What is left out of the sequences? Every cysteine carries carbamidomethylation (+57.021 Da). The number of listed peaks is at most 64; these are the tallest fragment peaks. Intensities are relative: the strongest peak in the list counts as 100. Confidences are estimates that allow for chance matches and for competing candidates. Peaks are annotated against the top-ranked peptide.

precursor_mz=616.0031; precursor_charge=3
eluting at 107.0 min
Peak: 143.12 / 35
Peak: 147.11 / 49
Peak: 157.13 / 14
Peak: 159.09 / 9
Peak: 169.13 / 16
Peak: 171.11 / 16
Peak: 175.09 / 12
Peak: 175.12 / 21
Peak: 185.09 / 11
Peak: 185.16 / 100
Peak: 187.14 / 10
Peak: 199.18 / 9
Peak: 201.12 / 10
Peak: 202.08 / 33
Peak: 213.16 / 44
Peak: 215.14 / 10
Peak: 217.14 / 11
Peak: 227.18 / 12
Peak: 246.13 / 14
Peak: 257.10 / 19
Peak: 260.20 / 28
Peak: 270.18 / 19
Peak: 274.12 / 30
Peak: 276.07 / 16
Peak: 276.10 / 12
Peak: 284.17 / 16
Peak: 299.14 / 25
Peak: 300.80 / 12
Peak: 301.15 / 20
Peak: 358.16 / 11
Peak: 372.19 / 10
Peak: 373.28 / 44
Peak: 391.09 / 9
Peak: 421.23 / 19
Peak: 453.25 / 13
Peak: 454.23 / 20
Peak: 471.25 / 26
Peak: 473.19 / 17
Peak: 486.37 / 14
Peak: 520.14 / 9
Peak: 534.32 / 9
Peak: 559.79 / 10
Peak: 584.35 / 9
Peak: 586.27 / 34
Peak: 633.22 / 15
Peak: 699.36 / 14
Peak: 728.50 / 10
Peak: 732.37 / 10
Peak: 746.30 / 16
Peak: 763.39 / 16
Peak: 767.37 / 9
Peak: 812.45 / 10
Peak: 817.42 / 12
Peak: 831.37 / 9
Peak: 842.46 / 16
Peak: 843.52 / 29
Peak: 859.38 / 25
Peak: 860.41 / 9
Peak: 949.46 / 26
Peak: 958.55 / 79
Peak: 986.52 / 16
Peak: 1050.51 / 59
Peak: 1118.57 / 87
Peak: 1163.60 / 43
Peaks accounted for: {"147.11": "y1 +K", "284.17": "y2 +H", "421.23": "y3 +H", "534.32": "y4 +I", "763.39": "y6 +ND", "949.46": "y7 +W", "1050.51": "y8 +T", "1163.60": "y9 +I", "732.37": "y12^2+ +SNV", "817.42": "y14^2+ +GI", "213.16": "b2 +VL", "270.18": "b3 +G", "584.35": "b6 +ISN", "185.16": "a2", "301.15": "int SNV", "159.09": "W immonium"}
Assignment: VLGISNVITWNDIHHK
How sure: firm
Other possibilities: n/a
Modified residues: none; Share of listed intensity explained: 33%; Cleavages seen: 12 of 15; Protein: E3 ubiquitin-protein ligase (Dtx3l, D3Z8X6); Position in protein: 757-772; Organism: Rattus norvegicus; Observed mass: 1844.987 Da; Order not shown by the fragments: V1-L2, S5-N6, N11-D12

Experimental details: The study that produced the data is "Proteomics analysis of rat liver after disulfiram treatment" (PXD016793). The sample was prepared from Rattus norvegicus. Conditions of this sample: strain: Sprague-Dawley; material: liver; treatment: disulfiram; dose: 100 mg/kg body weight; medium: standard diet; time: 12 weeks. The proteins underwent trypsin digestion. MS instrument: Q Exactive | fragmentation: HCD.